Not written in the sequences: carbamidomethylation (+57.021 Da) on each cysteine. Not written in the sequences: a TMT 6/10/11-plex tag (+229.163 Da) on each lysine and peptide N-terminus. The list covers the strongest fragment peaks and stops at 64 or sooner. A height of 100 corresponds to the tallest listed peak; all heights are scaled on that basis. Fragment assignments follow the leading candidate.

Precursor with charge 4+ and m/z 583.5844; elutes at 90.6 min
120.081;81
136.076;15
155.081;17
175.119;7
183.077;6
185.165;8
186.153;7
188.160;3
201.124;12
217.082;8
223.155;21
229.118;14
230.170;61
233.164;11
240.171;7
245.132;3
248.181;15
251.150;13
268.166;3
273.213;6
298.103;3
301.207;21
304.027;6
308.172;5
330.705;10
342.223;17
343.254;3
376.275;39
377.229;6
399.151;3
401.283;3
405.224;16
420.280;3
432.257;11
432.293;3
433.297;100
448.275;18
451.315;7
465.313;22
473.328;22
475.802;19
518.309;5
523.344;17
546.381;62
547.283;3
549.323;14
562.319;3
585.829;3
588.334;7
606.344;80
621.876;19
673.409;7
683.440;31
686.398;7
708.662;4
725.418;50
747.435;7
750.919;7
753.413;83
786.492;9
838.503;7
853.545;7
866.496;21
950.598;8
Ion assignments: 433.30 (y2); 753.41 (b5); 120.08 (F immonium); 606.34 (b4); 546.38 (y3); 230.17 (intact tag); 725.42 (a5); 376.28 (y1); 683.44 (y4); 301.21 (b1); 223.16 (int IH-CO); 866.50 (b6); 475.80 (y7 2+); 448.28 (b2); 342.22 (y4 2+); 155.08 (int PG); 405.22 (int PGIH); 229.12 (int VE); 549.32 (b3); 251.15 (int IH); 201.12 (int VE-CO); 950.60 (y7); 217.08 (int DT); 853.55 (y6); 588.33 (b4-H2O); 838.50 (a6); 273.21 (a1); 308.17 (int GIH); 518.31 (int PGIHI); 268.17 (int PGI); 420.28 (a2)
First choice: AFTGFIVEADTPGIHIGK
Chance of being right: 99%
Close rivals: none
Modified residues: only the fixed ones
Molecular formula: C103[13C]8H173N23[15N]2O29
Theoretical neutral mass: 2330.3040 Da
Bond coverage: 12 of 17
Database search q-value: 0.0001
Taxon: Mus musculus
Neutral mass: 2330.308 Da

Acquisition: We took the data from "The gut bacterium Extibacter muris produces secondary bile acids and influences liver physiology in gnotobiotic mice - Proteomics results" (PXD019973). Species of origin: Mus musculus. Recorded for this sample: material: liver. Proteolysis was carried out with trypsin. Measurements were performed with Q Exactive HF as the instrument.